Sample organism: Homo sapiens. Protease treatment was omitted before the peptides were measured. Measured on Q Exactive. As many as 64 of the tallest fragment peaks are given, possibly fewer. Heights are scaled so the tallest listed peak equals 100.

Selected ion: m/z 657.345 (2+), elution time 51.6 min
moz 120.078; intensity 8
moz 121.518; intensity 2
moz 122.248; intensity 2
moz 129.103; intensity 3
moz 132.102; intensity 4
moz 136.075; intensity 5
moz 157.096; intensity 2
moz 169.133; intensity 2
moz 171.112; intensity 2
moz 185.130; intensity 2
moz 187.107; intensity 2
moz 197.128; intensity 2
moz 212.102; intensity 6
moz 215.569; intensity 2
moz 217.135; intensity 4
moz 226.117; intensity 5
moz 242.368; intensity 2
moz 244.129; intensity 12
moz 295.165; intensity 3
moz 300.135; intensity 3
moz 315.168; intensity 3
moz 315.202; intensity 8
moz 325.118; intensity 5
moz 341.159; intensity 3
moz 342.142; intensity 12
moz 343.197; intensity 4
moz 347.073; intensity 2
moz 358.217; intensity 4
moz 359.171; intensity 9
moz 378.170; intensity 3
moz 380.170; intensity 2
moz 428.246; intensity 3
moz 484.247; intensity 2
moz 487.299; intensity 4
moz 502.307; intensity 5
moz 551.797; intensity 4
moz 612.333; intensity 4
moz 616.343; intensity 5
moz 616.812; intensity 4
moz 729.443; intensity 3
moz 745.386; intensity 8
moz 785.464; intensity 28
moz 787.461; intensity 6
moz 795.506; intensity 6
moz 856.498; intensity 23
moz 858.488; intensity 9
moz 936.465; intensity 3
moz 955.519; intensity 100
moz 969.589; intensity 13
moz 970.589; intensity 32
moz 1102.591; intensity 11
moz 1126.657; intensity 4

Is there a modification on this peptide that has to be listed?
No, none.

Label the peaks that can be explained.
132.102  y1 +L
616.343  y5
745.386  y6 +E
955.519  y8 +PI
1102.591  y9 +F
551.797  y9++
212.102  b2 +NP
359.171  b3 +F
341.159  b3-H2O
342.142  b3-NH3
120.078  imm(F)

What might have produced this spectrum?
NPFPIENRDVL
Confidence: 99%

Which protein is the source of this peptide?
Nuclear protein localization protein 4 homolog (NPLOC4, Q8TAT6), residues 469 to 479.

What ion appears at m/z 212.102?
Ion b2 is the peak at m/z 212.102: the first 2 residues (NP), charge 1+.

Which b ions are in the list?
b2 and b3.